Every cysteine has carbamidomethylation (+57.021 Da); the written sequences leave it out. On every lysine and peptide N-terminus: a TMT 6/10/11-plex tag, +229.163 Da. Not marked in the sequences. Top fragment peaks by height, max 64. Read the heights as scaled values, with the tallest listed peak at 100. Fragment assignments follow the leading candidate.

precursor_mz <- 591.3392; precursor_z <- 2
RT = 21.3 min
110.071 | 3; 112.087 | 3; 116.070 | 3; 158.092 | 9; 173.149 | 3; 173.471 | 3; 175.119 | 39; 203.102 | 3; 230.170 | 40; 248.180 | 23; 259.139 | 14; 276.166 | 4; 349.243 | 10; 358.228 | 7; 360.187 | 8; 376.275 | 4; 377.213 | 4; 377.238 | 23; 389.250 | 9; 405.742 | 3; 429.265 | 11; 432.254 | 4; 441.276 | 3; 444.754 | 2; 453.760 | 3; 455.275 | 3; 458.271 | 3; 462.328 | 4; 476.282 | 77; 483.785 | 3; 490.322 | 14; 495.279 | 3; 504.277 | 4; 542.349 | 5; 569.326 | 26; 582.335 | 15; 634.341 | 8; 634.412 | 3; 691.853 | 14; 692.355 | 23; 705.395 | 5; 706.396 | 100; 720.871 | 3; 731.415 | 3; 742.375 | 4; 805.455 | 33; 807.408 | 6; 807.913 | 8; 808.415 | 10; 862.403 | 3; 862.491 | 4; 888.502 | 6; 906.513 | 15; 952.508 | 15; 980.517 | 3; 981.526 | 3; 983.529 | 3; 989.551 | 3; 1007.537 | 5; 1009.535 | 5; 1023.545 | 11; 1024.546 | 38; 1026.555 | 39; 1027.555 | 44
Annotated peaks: 175.12 y1+ | 276.17 y2+ | 377.21 y3+ | 476.28 y4+ | 692.36 y6+ | 377.24 b1+ | 490.32 b2+ | 706.40 b4+ | 906.51 b6+ | 158.09 y1-NH3+ | 259.14 y2-NH3+ | 360.19 y3-NH3+ | 458.27 y4-H2O+ | 888.50 b6-H2O+ | 989.55 b7-H2O+ | 349.24 a1+ | 462.33 a2+ | 582.34 parent-H2O++ | 203.10 internal TT | 112.09 imm R-NH3 | 230.17 whole tag
Call: FITDVTTR - 0.99
Monoisotopic mass: 1180.6655 Da
Error: -1.4 ppm
Intensity explained: 51%
Bonds covered: 6 of 7
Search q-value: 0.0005
Protein match: Large ribosomal subunit protein mL53 (CTHT_0054280, G0SBP2)
Position in protein: 5-12
Organism: Chaetomium thermophilum
Measured neutral mass: 1180.664 Da
Stretches of unproven order: T3-D4

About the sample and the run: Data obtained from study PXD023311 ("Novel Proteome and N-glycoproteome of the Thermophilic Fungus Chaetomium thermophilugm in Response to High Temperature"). Sample origin: Thermochaetoides thermophila. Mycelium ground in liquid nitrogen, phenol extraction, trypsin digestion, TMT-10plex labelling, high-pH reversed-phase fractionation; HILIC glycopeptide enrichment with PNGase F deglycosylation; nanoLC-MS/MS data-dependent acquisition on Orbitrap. Experimental condition: strain: CGMCC 3.17990; material: mycelium; medium: CCM medium; time: 3 days growth; temperature: 30, 50 and 55 °C mixed in one TMT set; fraction: 13. The peptides come from proteins digested with trypsin. Instrument used: Q Exactive Plus. Fragmentation used: HCD.